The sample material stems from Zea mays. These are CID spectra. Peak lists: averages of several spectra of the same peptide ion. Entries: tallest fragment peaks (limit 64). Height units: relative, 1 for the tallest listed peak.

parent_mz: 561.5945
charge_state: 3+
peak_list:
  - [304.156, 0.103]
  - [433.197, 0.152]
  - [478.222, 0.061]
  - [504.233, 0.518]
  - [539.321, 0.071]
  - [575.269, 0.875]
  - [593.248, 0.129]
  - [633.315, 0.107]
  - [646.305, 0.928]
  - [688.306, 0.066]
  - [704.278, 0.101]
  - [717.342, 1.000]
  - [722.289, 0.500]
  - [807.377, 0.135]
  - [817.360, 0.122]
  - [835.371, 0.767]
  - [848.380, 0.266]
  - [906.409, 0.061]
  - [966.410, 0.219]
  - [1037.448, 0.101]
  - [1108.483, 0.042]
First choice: SDKFDELMAAAAEER
Certainty: 99%
Lower-ranked matches: nothing close
Mods: none
Monoisotopic mass: 1681.7618 Da
Share of listed intensity explained: 95%
Order not shown by the fragments: S1-F4, E14-R15
Assignments: y7 (717.34); y6 (646.31); y5 (575.27); b7 (835.37); y4 (504.23); b6 (722.29); y8 (848.38); b8 (966.41); y3 (433.20); a7 (807.38); b5 (593.25); b7-H2O (817.36); y2 (304.16); b6-H2O (704.28); b9 (1037.45); b4 (478.22); b10 (1108.48)